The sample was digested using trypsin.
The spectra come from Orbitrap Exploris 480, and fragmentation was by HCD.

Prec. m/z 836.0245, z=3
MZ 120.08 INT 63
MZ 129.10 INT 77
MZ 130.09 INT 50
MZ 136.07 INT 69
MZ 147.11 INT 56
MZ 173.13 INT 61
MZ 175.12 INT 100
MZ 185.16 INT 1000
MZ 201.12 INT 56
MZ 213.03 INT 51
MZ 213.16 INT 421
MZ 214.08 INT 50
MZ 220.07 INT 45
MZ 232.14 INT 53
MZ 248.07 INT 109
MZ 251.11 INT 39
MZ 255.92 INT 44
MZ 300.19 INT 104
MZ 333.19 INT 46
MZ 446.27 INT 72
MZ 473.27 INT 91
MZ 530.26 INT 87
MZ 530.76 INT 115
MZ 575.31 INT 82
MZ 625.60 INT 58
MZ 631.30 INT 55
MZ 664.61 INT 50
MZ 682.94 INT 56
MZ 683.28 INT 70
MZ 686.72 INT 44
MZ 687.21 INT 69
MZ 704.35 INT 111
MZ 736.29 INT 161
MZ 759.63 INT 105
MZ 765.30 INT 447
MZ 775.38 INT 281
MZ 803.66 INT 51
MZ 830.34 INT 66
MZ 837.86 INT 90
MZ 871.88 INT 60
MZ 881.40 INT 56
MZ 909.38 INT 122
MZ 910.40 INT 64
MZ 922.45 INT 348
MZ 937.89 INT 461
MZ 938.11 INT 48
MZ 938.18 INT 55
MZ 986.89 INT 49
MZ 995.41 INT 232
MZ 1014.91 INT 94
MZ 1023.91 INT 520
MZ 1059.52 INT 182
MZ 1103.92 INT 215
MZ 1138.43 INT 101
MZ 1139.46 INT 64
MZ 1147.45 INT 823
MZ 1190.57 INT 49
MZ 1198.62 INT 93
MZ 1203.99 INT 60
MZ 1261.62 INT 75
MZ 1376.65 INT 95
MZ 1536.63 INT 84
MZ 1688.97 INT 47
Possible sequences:
* VISC(cam)GN(deam)GGSHC(cam)DAMHFAEELTGR | 0.99
Modified residues: carbamidomethylation on C4, deamidation on N6 and carbamidomethylation on C11 | Chemical formula: C101H156N32O37S3 | Calculated mass: 2505.0471 Da | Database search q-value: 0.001 | Neutral mass: 2505.052 Da
Assignments:
MZ 120.08 INT 63 [imm. F]
MZ 129.10 INT 77 [?]
MZ 130.09 INT 50 [?]
MZ 136.07 INT 69 [?]
MZ 147.11 INT 56 [?]
MZ 173.13 INT 61 [internal IS-CO]
MZ 175.12 INT 100 [y1]
MZ 185.16 INT 1000 [a2]
MZ 201.12 INT 56 [internal IS]
MZ 213.03 INT 51 [?]
MZ 213.16 INT 421 [b2]
MZ 214.08 INT 50 [?]
MZ 220.07 INT 45 [internal SC(cam)-CO]
MZ 232.14 INT 53 [y2]
MZ 248.07 INT 109 [internal SC(cam)]
MZ 251.11 INT 39 [?]
MZ 255.92 INT 44 [?]
MZ 300.19 INT 104 [b3]
MZ 333.19 INT 46 [y3]
MZ 446.27 INT 72 [y4]
MZ 473.27 INT 91 [?]
MZ 530.26 INT 87 [y9++]
MZ 530.76 INT 115 [y9++ M+1]
MZ 575.31 INT 82 [y5]
MZ 625.60 INT 58 [?]
MZ 631.30 INT 55 [y11++]
MZ 664.61 INT 50 [?]
MZ 682.94 INT 56 [?]
MZ 683.28 INT 70 [?]
MZ 686.72 INT 44 [?]
MZ 687.21 INT 69 [?]
MZ 704.35 INT 111 [y6]
MZ 736.29 INT 161 [y20+++]
MZ 759.63 INT 105 [?]
MZ 765.30 INT 447 [y21+++]
MZ 775.38 INT 281 [y7]
MZ 803.66 INT 51 [?]
MZ 830.34 INT 66 [parent-NH3+++]
MZ 837.86 INT 90 [?]
MZ 871.88 INT 60 [y15-H2O++]
MZ 881.40 INT 56 [?]
MZ 909.38 INT 122 [y16++]
MZ 910.40 INT 64 [?]
MZ 922.45 INT 348 [y8]
MZ 937.89 INT 461 [y17++]
MZ 938.11 INT 48 [?]
MZ 938.18 INT 55 [?]
MZ 986.89 INT 49 [y18-NH3++]
MZ 995.41 INT 232 [y18++]
MZ 1014.91 INT 94 [y19-H2O++]
MZ 1023.91 INT 520 [y19++]
MZ 1059.52 INT 182 [y9]
MZ 1103.92 INT 215 [y20++]
MZ 1138.43 INT 101 [y21-H2O++]
MZ 1139.46 INT 64 [?]
MZ 1147.45 INT 823 [y21++]
MZ 1190.57 INT 49 [y10]
MZ 1198.62 INT 93 [?]
MZ 1203.99 INT 60 [y22++]
MZ 1261.62 INT 75 [?]
MZ 1376.65 INT 95 [?]
MZ 1536.63 INT 84 [y13]
MZ 1688.97 INT 47 [?]